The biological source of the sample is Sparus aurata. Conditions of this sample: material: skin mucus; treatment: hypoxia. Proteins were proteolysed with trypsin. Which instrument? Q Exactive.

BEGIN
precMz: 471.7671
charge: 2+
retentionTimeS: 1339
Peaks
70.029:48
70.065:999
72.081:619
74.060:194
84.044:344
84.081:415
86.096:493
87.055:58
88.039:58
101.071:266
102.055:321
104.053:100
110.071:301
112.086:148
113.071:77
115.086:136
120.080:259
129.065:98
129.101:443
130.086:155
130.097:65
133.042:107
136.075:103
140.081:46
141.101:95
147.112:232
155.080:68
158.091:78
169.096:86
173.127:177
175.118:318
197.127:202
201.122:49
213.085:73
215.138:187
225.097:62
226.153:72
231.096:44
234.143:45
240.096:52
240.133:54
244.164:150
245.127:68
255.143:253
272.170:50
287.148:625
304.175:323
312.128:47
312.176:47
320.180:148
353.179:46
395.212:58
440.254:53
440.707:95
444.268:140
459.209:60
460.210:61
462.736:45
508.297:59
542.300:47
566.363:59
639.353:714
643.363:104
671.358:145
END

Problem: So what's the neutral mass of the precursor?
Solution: Result 941.520 Da; calc: (m/z − 1.00728) × 2.

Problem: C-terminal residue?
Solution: R = arginine.

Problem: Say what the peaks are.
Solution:
70.065  imm P
639.353  y7+
287.148  b2-NH3+
304.175  b2+
175.118  y1+
120.080  imm F
255.143  y2-NH3+
320.180  y7++
112.086  imm R-NH3
671.358  b7+
643.363  a7+
158.091  y1-NH3+
240.133  internal PAA
272.170  y2+
542.300  y6+

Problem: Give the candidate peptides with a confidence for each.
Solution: FRPAAGAPR (near certain, 98%)